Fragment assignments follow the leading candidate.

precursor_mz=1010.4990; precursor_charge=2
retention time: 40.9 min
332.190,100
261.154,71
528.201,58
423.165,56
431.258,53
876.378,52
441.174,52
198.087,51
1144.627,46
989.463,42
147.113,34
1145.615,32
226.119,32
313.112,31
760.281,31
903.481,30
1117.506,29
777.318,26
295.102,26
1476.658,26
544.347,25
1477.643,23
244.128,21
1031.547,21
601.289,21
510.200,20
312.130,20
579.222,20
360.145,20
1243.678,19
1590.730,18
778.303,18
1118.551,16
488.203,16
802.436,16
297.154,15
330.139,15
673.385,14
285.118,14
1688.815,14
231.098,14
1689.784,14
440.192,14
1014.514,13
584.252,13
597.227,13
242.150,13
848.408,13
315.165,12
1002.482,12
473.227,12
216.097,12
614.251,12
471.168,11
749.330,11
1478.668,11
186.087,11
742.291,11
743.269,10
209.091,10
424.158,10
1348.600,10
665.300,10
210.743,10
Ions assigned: 147.11 = y1 +K, 261.15 = y2 +N, 332.19 = y3 +A, 431.26 = y4 +V, 544.35 = y5 +L, 673.39 = y6 +E, 802.44 = y7 +E, 903.48 = y8 +T, 1031.55 = y9 +Q, 1144.63 = y10 +L, 1243.68 = y11 +V, 186.09 = b2 +QG, 330.14 = b4 +GS, 614.25 = b7 +QSS[Dehydrated], 777.32 = b8 +Y, 876.38 = b9 +V, 989.46 = b10 +L, 1117.51 = b11 +Q, 1476.66 = b14 +TEE, 1688.82 = b16 +LV, 244.13 = y2-NH3, 315.17 = y3-NH3, 1014.51 = y9-NH3, 312.13 = b4-H2O, 313.11 = b4-NH3, 440.19 = b5-H2O, 441.17 = b5-NH3, 528.20 = b6-NH3, 597.23 = b7-NH3, 760.28 = b8-NH3, 198.09 = internal SQ-H2O, 216.10 = internal SQ, 231.10 = internal TE, 242.15 = internal LQ, 285.12 = internal QSS[Dehydrated]
Plausible peptides:
#1 QGGSQSS[Dehydrated]YVLQTEELVANK (confidence 0.55)
#2 QGGSQS[Dehydrated]SYVLQTEELVANK (confidence 0.30)
#3 none of these (confidence 0.15)
Same sequence; the site is what is uncertain.

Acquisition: The sample was taken from Homo sapiens. Sample details: material: whole ejaculate; clinical group: healthy normozoospermic fertile. Protein digestion was performed with trypsin. MS/MS acquired on Q Exactive HF.